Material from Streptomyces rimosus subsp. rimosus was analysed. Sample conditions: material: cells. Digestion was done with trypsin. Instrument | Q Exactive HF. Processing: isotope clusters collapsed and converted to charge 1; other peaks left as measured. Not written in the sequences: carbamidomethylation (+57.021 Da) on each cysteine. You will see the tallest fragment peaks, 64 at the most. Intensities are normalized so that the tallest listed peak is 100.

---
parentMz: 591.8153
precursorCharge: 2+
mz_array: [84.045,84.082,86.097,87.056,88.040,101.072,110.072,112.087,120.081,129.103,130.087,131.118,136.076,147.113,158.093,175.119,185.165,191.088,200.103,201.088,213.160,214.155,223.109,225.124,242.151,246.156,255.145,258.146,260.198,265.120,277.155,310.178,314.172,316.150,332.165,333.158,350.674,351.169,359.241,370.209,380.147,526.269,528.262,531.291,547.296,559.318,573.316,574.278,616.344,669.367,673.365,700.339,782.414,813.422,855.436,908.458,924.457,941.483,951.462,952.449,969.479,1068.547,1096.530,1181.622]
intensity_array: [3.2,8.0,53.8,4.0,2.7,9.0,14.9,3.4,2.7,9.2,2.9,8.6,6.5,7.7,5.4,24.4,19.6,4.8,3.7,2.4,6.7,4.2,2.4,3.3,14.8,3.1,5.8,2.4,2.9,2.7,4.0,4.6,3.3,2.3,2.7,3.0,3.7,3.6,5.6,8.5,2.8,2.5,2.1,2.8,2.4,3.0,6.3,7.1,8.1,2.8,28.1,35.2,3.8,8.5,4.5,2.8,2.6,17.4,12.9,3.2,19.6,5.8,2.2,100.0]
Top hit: LQQLPNNAER
Conf.: fairly high
Modifications: none | Chemical formula: C49H83N17O17 | Theoretical neutral mass: 1181.6153 Da | Mass error: +0.6 ppm | Bond coverage: 4 of 9 | From protein: ATP-dependent RNA helicase HrpB (hrpB1, A0ABY3Z524) | Position in protein: 1265-1274 | Species: Streptomyces rimosus | Observed mass: 1181.616 Da | Order not shown by the fragments: L1-Q2, P5-E9
Peak annotations: 175.119 y1; 700.339 y6; 350.674 y6^2; 813.422 y7; 941.483 y8; 242.151 b2; 370.209 b3; 158.093 y1-NH3; 924.457 y8-NH3; 526.269 y9-H2O^2; 225.124 b2-NH3; 214.155 a2; 84.045 imm. E-H2O; 86.097 imm. L/I; 87.056 imm. N; 101.072 imm. Q; 112.087 imm. R-NH3